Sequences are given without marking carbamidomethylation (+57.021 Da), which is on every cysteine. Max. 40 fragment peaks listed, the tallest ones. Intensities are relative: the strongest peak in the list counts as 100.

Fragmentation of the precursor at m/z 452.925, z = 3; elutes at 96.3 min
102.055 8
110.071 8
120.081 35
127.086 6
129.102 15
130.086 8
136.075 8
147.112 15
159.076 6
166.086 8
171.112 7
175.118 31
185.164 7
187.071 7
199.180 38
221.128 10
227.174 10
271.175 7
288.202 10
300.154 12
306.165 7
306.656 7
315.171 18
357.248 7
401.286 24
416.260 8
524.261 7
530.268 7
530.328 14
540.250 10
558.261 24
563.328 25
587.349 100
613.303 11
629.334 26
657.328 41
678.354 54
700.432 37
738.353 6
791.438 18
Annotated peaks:
- y(1) +R, 175.118
- y(2) +L, 288.202
- y(3) +L, 401.286
- y(4) +E, 530.328
- y(5) +G, 587.349
- y(6) +L, 700.432
- b(5), 558.261
- b(6) +V, 657.328
- y(2)-NH3, 271.175
- b(5)-H2O, 540.250
- a(5), 530.268
- a(6), 629.334
- GE-CO internal, 159.076
- LG internal, 171.112
- GE internal, 187.071
- LL-CO internal, 199.180
- LL internal, 227.174
- LGE internal, 300.154
- Imm-E, 102.055
Putative IDs:
1. GNRETVLGELLR (99%)
Mods: none | Chemical formula: C57H101N19O19 | Calculated monoisotopic mass: 1355.7521 Da | Bonds covered: 7 of 11 | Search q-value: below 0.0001 | Protein: V-type proton ATPase subunit G (ATP6V1G1, A0A671W205) | Residues: 90-101 | Order not fixed by the main ion series: G1-T5

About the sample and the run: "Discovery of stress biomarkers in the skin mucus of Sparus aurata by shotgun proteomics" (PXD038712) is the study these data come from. Organism: Sparus aurata. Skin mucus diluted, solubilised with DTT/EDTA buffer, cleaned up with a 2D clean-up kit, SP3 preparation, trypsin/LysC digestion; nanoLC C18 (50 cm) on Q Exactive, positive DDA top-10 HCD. Sample details: material: skin mucus; treatment: hypoxia. Proteolysis was carried out with trypsin. Which instrument? Q Exactive.